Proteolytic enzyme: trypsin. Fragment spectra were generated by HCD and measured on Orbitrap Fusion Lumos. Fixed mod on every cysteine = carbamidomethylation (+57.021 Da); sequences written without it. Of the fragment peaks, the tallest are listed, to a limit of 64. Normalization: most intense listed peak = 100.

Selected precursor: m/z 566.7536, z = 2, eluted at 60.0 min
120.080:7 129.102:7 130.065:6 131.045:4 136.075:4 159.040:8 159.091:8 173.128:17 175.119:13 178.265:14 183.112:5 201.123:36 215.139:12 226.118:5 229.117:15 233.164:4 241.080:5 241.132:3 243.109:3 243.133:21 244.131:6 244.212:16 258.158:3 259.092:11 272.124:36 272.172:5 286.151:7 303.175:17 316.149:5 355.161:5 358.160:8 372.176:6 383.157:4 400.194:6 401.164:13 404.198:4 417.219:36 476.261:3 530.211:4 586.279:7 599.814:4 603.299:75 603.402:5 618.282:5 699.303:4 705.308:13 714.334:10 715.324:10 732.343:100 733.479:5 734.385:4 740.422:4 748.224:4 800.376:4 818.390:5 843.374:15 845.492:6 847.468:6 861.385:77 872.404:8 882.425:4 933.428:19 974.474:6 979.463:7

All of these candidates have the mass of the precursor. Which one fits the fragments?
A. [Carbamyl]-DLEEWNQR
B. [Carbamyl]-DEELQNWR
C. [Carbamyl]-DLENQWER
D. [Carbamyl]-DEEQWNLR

Candidate A.

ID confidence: 85%
Annotation: {"a1+": 131.045, "b1+": 159.040, "Imm-W": 159.091, "y1+": 175.119, "int(LE-CO)": 215.139, "int(EE-H2O)": 241.080, "int(NQ)": 243.109, "int(LE)": 243.133, "a2+": 244.131, "int(EE)": 259.092, "b2+": 272.124, "y2-NH3+": 286.151, "y2+": 303.175, "y5-NH3++": 358.160, "int(LEE)": 372.176, "b3-H2O+": 383.157, "y3-NH3+": 400.194, "b3+": 401.164, "y3+": 417.219, "b4+": 530.211, "y4-NH3+": 586.279, "y4+": 603.299, "y5-H2O+": 714.334, "y5-NH3+": 715.324, "y5+": 732.343, "y6-H2O+": 843.374, "y6+": 861.385, "y7+": 974.474}